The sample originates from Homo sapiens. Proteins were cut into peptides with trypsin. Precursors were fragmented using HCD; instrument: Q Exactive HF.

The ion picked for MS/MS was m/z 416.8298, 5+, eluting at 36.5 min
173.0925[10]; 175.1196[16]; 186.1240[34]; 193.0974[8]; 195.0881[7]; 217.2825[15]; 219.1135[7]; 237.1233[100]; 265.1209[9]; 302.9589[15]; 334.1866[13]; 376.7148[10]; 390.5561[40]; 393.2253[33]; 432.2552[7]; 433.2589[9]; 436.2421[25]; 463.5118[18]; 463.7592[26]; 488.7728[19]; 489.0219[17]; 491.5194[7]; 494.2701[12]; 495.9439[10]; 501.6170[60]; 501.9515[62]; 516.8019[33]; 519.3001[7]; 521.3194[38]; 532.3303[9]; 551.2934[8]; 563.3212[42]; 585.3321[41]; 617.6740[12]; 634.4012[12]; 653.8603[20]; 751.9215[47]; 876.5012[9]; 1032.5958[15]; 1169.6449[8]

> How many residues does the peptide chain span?
Residues: 19.

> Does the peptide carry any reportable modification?
No, there is none to report.

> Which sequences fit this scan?
GATYGKPVHHGVNQLKFAR
Conf.: 0.99

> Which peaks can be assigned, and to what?
mz,ion
173.0925,int(AT)
175.1196,y1
186.1240,int(GK)
195.0881,int(HG)
219.1135,int(FA)
334.1866,int(PVH)
390.5561,y10(3+)
393.2253,y3
436.2421,y11(3+)
501.6170,y13(3+)
501.9515,y13(3+) M+1
516.8019,y9(2+)
521.3194,y4
563.3212,y15(3+)
585.3321,y10(2+)
617.6740,y16(3+)
634.4012,y5
653.8603,y11(2+)
751.9215,y13(2+)
876.5012,y7
1032.5958,y9
1169.6449,y10

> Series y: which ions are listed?
y1, y3, y4, y5, y7, y9, y10, y11, y13, y15 and y16.